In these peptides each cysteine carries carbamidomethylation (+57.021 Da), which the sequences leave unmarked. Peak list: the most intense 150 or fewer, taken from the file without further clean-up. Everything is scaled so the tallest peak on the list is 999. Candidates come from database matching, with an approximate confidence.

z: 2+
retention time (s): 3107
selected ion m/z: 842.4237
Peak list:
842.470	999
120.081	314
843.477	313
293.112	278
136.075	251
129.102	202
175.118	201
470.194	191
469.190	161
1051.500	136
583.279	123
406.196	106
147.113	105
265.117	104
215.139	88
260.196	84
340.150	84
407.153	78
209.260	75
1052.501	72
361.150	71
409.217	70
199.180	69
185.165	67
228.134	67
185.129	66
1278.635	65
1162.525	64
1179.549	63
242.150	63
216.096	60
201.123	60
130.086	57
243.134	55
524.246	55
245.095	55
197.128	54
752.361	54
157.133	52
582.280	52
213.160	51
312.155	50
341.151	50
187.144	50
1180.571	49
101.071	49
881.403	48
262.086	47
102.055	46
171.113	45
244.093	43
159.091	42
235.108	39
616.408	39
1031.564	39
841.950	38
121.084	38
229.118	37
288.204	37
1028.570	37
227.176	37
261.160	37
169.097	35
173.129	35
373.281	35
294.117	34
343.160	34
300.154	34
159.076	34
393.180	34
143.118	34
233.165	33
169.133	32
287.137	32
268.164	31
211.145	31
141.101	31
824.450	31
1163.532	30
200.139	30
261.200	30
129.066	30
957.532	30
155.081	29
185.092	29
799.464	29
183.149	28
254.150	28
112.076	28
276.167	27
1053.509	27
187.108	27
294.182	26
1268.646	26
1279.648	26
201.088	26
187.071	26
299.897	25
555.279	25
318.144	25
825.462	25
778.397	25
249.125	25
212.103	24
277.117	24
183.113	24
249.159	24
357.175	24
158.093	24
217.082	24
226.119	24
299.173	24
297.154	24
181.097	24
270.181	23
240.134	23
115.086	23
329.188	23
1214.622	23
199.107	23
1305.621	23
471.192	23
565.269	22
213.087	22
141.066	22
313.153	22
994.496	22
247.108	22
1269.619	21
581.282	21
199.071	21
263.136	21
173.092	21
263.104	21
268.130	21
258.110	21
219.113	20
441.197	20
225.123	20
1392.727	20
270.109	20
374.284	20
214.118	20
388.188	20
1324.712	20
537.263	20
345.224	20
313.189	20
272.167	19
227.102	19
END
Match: YEIVQGLEIDDFSR, fairly high, 90%
Molecular formula: C75H114N18O26; Error: +10.5 ppm; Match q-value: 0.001; Neutral mass: 1682.833 Da
Matched peaks:
- 101.071: Imm-Q
- 102.055: Imm-E
- 120.081: Imm-F
- 121.084: Imm-F M+1
- 136.075: Imm-Y
- 158.093: y(1)-NH3
- 175.118: y(1)
- 265.117: a(2)
- 293.112: b(2)
- 294.117: b(2) M+1
- 299.173: internal-QGL
- 300.154: internal-GLE
- 388.188: b(3)-H2O
- 406.196: b(3)
- 409.217: y(3)
- 441.197: y(7)++
- 524.246: y(4)
- 581.282: y(10)-H2O++
- 752.361: y(6)
- 881.403: y(7)
- 994.496: y(8)
- 1051.500: y(9)
- 1052.501: y(9) M+1
- 1053.509: y(9) M+2
- 1162.525: y(10)-NH3
- 1163.532: y(10)-NH3 M+1
- 1179.549: y(10)
- 1278.635: y(11)
- 1279.648: y(11) M+1

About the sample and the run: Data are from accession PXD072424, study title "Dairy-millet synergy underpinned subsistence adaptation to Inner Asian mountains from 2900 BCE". Conditions of this sample: organism: Homo sapiens; material: dental calculus; extract: EDTA demineralization, FASP tryptic digest. The peptides result from digestion with trypsin. For these measurements the instrument was Q Exactive HF.